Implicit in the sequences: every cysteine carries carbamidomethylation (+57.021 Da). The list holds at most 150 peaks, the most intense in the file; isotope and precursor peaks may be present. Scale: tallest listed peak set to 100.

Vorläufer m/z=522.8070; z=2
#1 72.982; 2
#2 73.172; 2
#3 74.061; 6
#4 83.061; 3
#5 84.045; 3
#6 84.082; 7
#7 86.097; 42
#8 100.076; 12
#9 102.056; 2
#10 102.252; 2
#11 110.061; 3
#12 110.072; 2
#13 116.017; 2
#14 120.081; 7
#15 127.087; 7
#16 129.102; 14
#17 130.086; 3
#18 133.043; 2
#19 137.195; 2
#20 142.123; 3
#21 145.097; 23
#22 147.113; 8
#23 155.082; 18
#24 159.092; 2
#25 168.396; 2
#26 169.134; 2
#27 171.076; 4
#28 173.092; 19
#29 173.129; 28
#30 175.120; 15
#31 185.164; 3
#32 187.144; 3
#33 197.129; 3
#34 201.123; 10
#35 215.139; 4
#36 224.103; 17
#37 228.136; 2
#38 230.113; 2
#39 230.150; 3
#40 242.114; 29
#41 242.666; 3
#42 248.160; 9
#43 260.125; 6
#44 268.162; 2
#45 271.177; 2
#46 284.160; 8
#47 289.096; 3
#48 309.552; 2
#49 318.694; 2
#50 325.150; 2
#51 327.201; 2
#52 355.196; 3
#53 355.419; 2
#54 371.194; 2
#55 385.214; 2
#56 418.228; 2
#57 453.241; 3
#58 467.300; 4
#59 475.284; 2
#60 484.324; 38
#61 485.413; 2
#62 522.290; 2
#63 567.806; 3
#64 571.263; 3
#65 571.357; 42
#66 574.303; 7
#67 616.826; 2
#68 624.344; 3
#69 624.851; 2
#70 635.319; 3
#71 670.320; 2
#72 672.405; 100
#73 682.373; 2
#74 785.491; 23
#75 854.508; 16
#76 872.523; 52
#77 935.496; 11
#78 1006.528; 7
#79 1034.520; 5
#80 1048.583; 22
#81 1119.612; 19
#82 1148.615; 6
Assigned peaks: [(672.405, "y6"), (872.523, "y8"), (86.097, "Imm-L/I"), (571.357, "y5"), (484.324, "y4"), (242.114, "b3-H2O"), (173.129, "SL-CO internal"), (785.491, "y7"), (145.097, "a2"), (173.092, "b2"), (155.082, "b2-H2O"), (854.508, "y8-H2O"), (175.120, "y1"), (201.123, "SL internal"), (284.160, "SPV internal"), (74.061, "Imm-T"), (260.125, "b3"), (215.139, "LT internal"), (467.300, "y4-NH3"), (197.129, "PV internal"), (187.144, "LT-CO internal"), (355.196, "b4-H2O"), (271.177, "y2-NH3"), (169.134, "PV-CO internal")]
Candidate: ATSLTSPVLR
Match confidence: 99%
Molecular formula: C45H81N13O15
Calculated monoisotopic mass: 1043.5975 Da
Share of listed intensity explained: 66%
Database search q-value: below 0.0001
Protein: Histidine biosynthesis trifunctional protein (BJF96_g810, A0A2J8CGL9)
Organism: Verticillium dahliae
Precursor neutral mass: 1043.599 Da
Residues whose order the peaks leave open: A1-T2, P7-L9

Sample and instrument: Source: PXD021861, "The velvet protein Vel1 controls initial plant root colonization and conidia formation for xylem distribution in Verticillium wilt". Species of origin: Verticillium dahliae JR2. Mycelium grown 72 h in potato dextrose medium; lysate GFP-Trap pull-down, glycine elution, chloroform-methanol precipitation, RapiGest, trypsin digestion, StageTip cleanup; nanoLC on PepMap C18 50 cm column, Q Exactive HF, HCD, label-free quantification. Conditions of this sample: strain: JR2; material: mycelium; medium: potato dextrose medium; time: 72 h growth; extract: GFP-Trap affinity pull-down. Cleavage enzyme: trypsin. Data were collected on Q Exactive HF. Charge deconvolution was applied to those fragments whose charge was readable.